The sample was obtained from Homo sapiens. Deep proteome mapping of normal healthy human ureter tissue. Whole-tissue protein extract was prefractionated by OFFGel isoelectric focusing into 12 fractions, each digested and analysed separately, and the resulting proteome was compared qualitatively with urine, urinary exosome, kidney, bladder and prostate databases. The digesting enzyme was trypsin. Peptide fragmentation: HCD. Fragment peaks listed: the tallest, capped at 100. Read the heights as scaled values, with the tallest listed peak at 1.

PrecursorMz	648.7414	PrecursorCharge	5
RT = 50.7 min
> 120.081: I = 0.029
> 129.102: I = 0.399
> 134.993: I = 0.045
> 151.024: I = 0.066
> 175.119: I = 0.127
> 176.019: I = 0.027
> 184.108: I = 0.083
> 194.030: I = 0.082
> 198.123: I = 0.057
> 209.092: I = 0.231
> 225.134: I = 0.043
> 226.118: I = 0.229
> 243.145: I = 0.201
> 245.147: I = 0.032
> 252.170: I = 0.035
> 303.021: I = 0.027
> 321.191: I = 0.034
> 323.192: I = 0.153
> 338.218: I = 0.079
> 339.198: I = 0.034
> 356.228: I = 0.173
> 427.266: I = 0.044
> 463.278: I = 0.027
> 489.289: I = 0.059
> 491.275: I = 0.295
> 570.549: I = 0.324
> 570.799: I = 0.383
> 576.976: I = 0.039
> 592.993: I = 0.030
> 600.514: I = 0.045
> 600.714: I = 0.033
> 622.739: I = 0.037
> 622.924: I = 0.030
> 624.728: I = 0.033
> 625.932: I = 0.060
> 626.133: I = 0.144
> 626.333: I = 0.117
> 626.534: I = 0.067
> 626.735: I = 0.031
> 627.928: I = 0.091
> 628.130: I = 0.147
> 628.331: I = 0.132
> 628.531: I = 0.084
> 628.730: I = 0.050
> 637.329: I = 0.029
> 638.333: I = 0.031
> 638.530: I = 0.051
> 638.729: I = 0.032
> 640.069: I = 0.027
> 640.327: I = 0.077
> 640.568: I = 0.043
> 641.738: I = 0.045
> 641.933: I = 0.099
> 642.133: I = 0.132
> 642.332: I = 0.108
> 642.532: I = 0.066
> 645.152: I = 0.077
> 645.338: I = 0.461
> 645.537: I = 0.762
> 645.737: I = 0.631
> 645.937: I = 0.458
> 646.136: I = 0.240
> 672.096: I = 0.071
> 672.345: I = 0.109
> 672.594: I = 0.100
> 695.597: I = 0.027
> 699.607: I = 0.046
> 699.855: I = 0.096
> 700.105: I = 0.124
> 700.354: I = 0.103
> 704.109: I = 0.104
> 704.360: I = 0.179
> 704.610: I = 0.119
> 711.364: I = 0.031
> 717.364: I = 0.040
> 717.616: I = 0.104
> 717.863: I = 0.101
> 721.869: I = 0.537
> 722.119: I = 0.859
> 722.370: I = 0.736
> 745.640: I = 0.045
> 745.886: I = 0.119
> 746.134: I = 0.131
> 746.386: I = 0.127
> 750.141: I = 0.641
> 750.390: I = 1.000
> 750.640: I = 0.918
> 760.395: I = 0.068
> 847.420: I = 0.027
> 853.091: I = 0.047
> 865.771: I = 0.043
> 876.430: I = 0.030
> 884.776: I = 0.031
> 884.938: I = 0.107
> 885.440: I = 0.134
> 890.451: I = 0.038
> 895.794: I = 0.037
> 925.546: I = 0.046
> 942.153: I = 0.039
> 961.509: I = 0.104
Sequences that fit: {"NKLAQKYDHQREQELREWIEGVTGRR": "90%"}
PTMs: none
Formula: C139H223N47O43
Theoretical neutral mass: 3238.6708 Da
Mass error: -0.1 ppm
Species: Homo sapiens
Fragment annotation: y1 = 175.119, y4 = 489.289, y4++ = 245.147, y6++ = 323.192, y12+++ = 491.275, y14+++ = 576.976, y18+++ = 760.395, y20+++ = 853.091, y21+++ = 895.794, y25^5 = 625.932, b2 = 243.145, b3 = 356.228, b4 = 427.266, b8 = 961.509, b14++ = 884.938, b20+++ = 865.771, b21+++ = 884.776, b2-H2O = 225.134, b2-NH3 = 226.118, b3-H2O = 338.218, b3-NH3 = 339.198, b14-NH3++ = 876.430, precursor-NH3^5 = 645.338, y25^5 isotope = 626.133, y25^5 2nd isotope = 626.333, y25^5 3rd isotope = 626.534, precursor-NH3^5 isotope = 645.537, precursor-NH3^5 2nd isotope = 645.737, precursor-NH3^5 3rd isotope = 645.937, b14++ isotope = 885.440